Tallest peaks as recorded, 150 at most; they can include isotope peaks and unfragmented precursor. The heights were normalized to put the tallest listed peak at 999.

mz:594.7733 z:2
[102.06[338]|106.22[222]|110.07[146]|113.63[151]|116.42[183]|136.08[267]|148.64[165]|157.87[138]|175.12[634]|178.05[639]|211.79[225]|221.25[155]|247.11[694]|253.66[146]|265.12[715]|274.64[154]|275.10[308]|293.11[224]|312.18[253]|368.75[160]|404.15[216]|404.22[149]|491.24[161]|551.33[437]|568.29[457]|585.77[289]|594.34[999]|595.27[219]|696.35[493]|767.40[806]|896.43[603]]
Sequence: EYEAQQQHR
Assignment confidence: secure, 99%
Mods: none; Chemical formula: C49H73N17O18; Precursor error: +0.1 ppm; Matched intensity: 54%; Backbone bonds with an ion: 6 of 8; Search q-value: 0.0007; Neutral mass: 1187.532 Da; Order not shown by the fragments: E1-Y2
Matched peaks: a1 at 102.06, immonium H at 110.07, immonium Y at 136.08, y1 at 175.12, a2 at 265.12, b2-H2O at 275.10, b2 at 293.11, y2 at 312.18, b3-H2O at 404.15, y4 at 568.29, parent-H2O^2 at 585.77, y5 at 696.35, y6 at 767.40, y7 at 896.43

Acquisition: Digestion: trypsin. Instrument: Q Exactive; fragmentation: HCD.